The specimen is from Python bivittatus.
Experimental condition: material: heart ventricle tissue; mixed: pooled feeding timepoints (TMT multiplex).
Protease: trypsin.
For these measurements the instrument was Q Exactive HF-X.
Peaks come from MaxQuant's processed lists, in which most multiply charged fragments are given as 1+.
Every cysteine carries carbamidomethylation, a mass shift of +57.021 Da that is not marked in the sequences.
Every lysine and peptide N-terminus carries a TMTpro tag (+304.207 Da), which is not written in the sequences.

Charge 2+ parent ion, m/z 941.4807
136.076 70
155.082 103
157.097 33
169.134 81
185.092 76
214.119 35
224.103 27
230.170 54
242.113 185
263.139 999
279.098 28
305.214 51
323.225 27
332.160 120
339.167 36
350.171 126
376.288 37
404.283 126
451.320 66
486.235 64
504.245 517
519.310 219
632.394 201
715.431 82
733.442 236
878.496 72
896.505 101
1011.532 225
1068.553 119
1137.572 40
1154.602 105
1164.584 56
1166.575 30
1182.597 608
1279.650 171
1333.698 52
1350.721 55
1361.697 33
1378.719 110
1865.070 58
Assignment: VDITYDGNPVPGSPF [0.99]
Monoisotopic mass: 1880.9481 Da | Explained intensity: 92% | Bond coverage: 12 of 14 | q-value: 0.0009 | Taxon: Python bivittatus | Precursor neutral mass: 1880.947 Da
Fragment assignments:
m/z 263.139: y2
m/z 350.171: y3
m/z 504.245: y5
m/z 404.283: b1
m/z 519.310: b2
m/z 632.394: b3
m/z 733.442: b4
m/z 896.505: b5
m/z 1011.532: b6
m/z 1068.553: b7
m/z 1182.597: b8
m/z 1279.650: b9
m/z 1378.719: b10
m/z 332.160: y3-H2O
m/z 486.235: y5-H2O
m/z 715.431: b4-H2O
m/z 878.496: b5-H2O
m/z 1164.584: b8-H2O
m/z 1361.697: b10-NH3
m/z 376.288: a1
m/z 1154.602: a8
m/z 1350.721: a10
m/z 155.082: int PG
m/z 157.097: int SP-CO
m/z 185.092: int SP
m/z 224.103: int PGS-H2O
m/z 242.113: int PGS
m/z 279.098: int YD
m/z 339.167: int PGSP
m/z 136.076: Imm-Y
m/z 305.214: intact tag